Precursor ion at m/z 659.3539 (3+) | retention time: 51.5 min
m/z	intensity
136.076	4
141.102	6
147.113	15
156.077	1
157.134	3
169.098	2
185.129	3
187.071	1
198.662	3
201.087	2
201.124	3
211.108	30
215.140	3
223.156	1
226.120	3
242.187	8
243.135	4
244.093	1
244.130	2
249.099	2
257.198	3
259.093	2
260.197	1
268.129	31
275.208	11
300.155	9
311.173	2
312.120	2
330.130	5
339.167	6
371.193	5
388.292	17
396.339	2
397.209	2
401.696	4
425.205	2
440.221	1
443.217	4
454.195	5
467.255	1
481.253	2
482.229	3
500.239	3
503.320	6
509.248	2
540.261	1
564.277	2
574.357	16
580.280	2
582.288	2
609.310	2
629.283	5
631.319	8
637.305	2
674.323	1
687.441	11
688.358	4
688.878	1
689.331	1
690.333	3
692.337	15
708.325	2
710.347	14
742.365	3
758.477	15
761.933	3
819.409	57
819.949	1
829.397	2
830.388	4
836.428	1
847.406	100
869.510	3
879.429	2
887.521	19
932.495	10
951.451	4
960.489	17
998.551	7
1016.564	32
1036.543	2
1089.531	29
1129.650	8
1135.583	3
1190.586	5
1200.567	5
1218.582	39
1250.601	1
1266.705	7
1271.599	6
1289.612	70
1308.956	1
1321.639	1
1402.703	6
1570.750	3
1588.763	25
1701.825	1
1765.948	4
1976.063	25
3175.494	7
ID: IN(-17.03)GADKQHIEEAIADLKK
Posterior probability: 0.75
Fragment annotation:
847.406 b8+
1289.612 b12+
819.409 a8+
1218.582 b11+
1016.564 y9+
268.129 b3+
211.108 b2+
1089.531 b10+
1588.763 b15+
887.521 y8+
388.292 y3+
960.489 b9+
574.357 y5+
147.113 y1+
758.477 y7+
692.337 b7-H2O+
710.347 b7+
275.208 y2+
687.441 y6+
932.495 a9+
300.155 IAD internal
1129.650 y10+
242.187 LK internal
1266.705 y11+
998.551 y9-H2O+
1402.703 b13+
339.167 b4+
1271.599 b12-H2O+
503.320 y4+
330.130 EEA internal
371.193 AIAD internal
454.195 b5+
1190.586 a11+
1200.567 b11-H2O+
443.217 IEEA internal
243.135 IE internal
830.388 b8-NH3+
1765.948 y16+
157.134 AI-CO internal
215.140 IE-CO internal
257.198 y2-H2O+
761.933 y13++
1570.750 b15-H2O+
869.510 y8-H2O+
185.129 AI internal
829.397 b8-H2O+
311.173 a4+
312.120 EEA-H2O internal
259.093 EE internal
582.288 b6+
201.087 EA internal
564.277 b6-H2O+
244.130 DK internal
509.248 DKQH internal
244.093 GAD internal
187.071 AD internal
688.878 y12-H2O++

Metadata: Sample conditions: organism: Treponema phagedenis; material: cell pellet. Digestion: trypsin. Recorded on Q Exactive.